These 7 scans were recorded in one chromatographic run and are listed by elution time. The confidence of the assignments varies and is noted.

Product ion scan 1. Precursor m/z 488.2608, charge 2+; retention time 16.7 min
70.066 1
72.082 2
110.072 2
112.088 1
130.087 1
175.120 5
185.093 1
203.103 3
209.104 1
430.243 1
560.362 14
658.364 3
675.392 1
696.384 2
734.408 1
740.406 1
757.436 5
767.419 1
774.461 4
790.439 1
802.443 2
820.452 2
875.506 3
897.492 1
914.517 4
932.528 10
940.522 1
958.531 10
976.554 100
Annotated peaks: no assignments
Best candidate: unknown
A peptide near this m/z would explain some peaks: TTVDTKRR [z=2] - 175.120 (y1), 203.103 (b2), 560.362 (y4), 675.392 (y5), 774.461 (y6), 802.443 (b7), 875.506 (y7)

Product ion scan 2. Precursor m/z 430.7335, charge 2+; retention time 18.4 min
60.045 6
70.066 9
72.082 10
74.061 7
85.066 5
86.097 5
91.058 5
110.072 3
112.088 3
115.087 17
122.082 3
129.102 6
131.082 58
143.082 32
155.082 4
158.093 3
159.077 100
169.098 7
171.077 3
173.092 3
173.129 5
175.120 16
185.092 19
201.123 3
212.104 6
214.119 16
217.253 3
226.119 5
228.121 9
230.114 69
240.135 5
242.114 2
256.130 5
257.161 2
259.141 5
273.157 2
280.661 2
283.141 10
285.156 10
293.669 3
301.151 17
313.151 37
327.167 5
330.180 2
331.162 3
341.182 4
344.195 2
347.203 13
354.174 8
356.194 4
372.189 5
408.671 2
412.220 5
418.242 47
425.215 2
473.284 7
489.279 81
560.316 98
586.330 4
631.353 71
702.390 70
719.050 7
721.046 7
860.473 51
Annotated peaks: 175.120 (y1 +R), 489.279 (y4 +KGE), 560.316 (y5 +A), 280.661 (y5 2+), 631.353 (y6 +A), 702.390 (y7 +A), 159.077 (b2 +GT), 230.114 (b3 +A), 301.151 (b4 +A), 372.189 (b5 +A), 158.093 (y1-NH3), 212.104 (b3-H2O), 283.141 (b4-H2O), 354.174 (b5-H2O), 131.082 (a2), 273.157 (a4), 344.195 (a5), 115.087 (internal AA-CO), 143.082 (internal AA), 155.082 (internal TA-H2O), 173.092 (internal TA), 214.119 (internal AAA), 257.161 (internal AKG), 74.061 (imm(T)), 112.088 (imm(R-NH3))
Best candidate: GTAAAKGER, 0.75

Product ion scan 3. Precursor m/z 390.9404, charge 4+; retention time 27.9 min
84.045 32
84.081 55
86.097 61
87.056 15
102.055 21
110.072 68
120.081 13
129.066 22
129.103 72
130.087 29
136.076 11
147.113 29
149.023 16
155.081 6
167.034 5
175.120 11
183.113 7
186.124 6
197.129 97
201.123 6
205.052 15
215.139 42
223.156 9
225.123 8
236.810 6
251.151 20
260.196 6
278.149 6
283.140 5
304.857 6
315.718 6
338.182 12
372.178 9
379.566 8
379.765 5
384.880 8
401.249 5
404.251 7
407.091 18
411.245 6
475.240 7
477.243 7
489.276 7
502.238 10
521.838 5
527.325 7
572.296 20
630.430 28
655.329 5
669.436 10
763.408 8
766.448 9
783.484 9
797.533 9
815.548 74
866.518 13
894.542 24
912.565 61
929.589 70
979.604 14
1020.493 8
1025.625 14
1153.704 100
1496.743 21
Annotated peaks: 175.120 (y1 +R), 338.182 (y2 +Y), 475.240 (y3 +H), 572.296 (y4 +P), 251.151 (b2 +HL), 477.243 (b4 +PE), 372.178 (b6 2+ +HE), 655.329 (y5-CH4SO), 223.156 (a2), 84.045 (imm(E-H2O)), 86.097 (imm(L/I)), 102.055 (imm(E)), 110.072 (imm(H)), 136.076 (imm(Y))
Best candidate: HLPEHEVM[Oxidation]PHYR, 0.90
Calculated mass: 1559.7303 Da
Mass error: +1.4 ppm
Backbone bonds with an ion: 7 of 11
Source protein: CDK5 and ABL1 enzyme substrate 1 (CABLES1, Q8TDN4)
Taxon: Homo sapiens

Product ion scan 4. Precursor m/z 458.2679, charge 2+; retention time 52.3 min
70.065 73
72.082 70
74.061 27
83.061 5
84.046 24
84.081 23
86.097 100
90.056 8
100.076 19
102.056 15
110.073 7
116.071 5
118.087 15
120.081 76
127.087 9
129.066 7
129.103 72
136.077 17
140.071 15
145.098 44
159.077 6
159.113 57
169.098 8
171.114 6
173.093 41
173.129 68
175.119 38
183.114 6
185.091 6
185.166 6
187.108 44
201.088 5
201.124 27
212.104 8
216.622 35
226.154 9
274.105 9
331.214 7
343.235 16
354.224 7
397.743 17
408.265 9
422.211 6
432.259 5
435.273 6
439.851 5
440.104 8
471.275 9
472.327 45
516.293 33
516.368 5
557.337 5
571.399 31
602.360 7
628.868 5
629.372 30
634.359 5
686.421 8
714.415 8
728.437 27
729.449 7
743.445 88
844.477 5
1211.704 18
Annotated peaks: 175.119 (y1 +R), 472.327 (y4 +ALL), 571.399 (y5 +V), 686.421 (y6 +D), 743.445 (y7 +G), 173.093 (b2 +AT), 212.104 (b3-H2O), 145.098 (a2), 274.105 (internal TGD), 72.082 (imm(V)), 74.061 (imm(T)), 86.097 (imm(L/I))
Best candidate: ATGDVALLR, 0.95
Calculated mass: 914.5185 Da
Mass error: +3.0 ppm
Backbone bonds with an ion: 5 of 8
Source protein: Inositol-tetrakisphosphate 1-kinase (ITPK1, Q13572)
Taxon: Homo sapiens

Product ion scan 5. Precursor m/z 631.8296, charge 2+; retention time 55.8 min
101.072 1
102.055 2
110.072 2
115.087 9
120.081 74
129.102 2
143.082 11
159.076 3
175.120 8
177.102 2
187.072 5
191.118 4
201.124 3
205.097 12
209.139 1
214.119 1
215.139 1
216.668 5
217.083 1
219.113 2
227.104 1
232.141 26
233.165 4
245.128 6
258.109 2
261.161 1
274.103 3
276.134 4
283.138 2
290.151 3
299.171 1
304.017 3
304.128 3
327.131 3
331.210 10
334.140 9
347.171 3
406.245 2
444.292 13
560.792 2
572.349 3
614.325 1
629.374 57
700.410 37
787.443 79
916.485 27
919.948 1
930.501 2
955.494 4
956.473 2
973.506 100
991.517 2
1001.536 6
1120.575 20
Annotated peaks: no assignments
Best candidate: no peptide assigned

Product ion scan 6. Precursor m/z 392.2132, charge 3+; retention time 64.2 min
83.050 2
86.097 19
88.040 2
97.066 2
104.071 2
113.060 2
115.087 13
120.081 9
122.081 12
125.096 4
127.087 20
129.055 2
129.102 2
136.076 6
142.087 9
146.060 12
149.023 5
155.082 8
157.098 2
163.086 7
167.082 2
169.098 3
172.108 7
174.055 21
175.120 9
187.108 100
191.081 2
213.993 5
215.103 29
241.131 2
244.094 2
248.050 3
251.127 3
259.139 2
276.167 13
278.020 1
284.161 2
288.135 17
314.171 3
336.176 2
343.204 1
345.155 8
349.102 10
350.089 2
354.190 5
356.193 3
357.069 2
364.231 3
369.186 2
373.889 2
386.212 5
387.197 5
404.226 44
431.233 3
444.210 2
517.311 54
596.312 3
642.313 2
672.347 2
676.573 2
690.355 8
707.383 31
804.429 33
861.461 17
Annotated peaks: no assignments
Best candidate: none found

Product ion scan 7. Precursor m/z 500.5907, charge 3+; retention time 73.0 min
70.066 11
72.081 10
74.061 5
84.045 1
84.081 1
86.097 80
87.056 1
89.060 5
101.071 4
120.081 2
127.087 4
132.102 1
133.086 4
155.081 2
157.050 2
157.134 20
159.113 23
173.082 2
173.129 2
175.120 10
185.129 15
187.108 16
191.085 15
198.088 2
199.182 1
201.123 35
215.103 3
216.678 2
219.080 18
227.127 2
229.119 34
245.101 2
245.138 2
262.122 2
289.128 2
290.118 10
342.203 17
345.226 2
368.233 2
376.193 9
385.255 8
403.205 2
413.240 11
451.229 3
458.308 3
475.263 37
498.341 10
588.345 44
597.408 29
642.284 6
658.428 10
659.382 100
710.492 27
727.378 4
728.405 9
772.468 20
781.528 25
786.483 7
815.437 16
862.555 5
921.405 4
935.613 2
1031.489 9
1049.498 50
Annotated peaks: no assignments
Best candidate: no confident match
A peptide near this m/z would explain some peaks: DLIAIVSNR [z=2] - 175.120 (y1), 229.119 (b2), 342.203 (b3), 376.193 (y3), 413.240 (b4), 475.263 (y4), 588.345 (y5), 659.382 (y6), 772.468 (y7)

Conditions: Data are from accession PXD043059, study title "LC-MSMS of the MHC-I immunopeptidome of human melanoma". The sample under study is from Homo sapiens. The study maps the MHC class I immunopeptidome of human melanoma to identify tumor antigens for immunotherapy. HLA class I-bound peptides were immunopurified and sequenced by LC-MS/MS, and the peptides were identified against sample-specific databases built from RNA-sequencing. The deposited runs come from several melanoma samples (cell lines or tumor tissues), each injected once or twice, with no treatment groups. Recorded for this sample: extract: MHC class I immunoprecipitated peptides. The peptides were measured without protease digestion. Run on orbitrap.